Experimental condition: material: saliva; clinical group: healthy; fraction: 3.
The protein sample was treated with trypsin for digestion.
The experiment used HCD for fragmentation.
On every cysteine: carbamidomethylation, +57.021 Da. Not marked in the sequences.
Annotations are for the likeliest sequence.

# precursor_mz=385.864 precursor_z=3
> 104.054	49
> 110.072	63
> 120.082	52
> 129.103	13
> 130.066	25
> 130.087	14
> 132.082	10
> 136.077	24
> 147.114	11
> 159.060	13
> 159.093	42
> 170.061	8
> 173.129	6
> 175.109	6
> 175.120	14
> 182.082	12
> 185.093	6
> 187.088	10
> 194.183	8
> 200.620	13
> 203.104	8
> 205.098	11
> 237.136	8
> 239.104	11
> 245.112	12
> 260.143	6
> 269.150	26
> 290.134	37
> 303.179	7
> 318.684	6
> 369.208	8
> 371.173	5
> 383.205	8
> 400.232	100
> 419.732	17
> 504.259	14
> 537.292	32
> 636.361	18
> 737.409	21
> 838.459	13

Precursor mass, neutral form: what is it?
Take the m/z, subtract 1.00728, multiply what remains by 3, and you get 1154.570 Da.

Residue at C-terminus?
R, that is, arginine.

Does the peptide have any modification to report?
No.

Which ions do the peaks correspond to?
y1 = 175.120; y3 = 303.179; y4 = 400.232; y4^2+ = 200.620; y5 = 537.292; y5^2+ = 269.150; y6 = 636.361; y6^2+ = 318.684; y7 = 737.409; y7^2+ = 369.208; y8 = 838.459; y8^2+ = 419.732; y4-17 = 383.205; y9-17^2+ = 504.259; a2 = 290.134; internal-TT-28 = 175.109; internal-TT-18 = 185.093; internal-TT = 203.104; internal-VH = 237.136; imm(M) = 104.054; imm(H) = 110.072; imm(W) = 159.093

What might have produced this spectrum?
{"MWTTVHPGAR": 0.98}

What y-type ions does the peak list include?
y1, y3, y4, y5, y6, y7 and y8.